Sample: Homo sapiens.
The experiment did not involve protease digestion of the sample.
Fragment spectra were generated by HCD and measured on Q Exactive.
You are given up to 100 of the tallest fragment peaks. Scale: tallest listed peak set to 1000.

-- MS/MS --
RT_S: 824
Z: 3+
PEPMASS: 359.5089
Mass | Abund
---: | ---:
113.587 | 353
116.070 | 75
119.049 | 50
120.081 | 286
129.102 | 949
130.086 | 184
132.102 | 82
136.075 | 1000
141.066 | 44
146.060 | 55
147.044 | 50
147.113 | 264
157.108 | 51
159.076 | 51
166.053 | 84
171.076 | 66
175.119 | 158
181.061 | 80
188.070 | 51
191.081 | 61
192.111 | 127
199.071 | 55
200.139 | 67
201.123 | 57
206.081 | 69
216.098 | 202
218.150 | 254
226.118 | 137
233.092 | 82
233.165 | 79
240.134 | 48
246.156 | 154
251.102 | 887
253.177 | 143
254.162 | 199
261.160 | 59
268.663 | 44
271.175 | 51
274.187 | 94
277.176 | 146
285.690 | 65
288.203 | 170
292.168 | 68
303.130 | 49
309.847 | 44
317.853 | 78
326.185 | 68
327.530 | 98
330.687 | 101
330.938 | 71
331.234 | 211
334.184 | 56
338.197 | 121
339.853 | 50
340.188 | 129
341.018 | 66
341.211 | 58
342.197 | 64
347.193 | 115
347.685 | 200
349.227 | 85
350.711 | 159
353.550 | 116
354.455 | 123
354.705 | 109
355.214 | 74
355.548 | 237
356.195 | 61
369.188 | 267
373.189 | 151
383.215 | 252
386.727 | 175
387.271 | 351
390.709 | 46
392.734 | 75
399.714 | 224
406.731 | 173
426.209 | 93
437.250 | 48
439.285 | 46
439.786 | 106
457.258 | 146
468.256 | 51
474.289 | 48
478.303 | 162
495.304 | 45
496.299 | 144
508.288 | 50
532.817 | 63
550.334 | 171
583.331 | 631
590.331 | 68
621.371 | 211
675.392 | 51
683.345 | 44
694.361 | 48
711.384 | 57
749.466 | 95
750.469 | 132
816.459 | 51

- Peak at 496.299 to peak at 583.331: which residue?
  The spacing of 87.032 matches serine (S), whose residue mass is 87.032.

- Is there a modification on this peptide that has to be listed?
  No reportable modification.

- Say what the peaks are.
  Y immonium 136.075, a(2) 251.102, y(5) 583.331, y(3) 383.215, y(7) 2+ 399.714, y(6)-NH3 2+ 347.685, y(1) 175.119, y(2) 246.156, y(4) 496.299, y(3) 2+ 192.111, y(6)-H2O 2+ 347.193, y(5) 2+ 292.168, y(6) 2+ 356.195, y(6) 711.384, y(1)-H2O 157.108, int(SQS) 303.130, y(6)-NH3 694.361, y(7)-H2O 2+ 390.709

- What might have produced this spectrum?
  DYSQSLHAR (confidence 0.99)
Probable co-eluting peptide: RPDGEKKAYVRL/4 at m/z 358.71, with y(1) 132.102, b(2) 254.162, y(2) 288.203, b(3) 369.188, y(3) 387.271, b(4) 426.209, y(4) 550.334, y(5) 621.371, b(6) 683.345, y(6) 749.466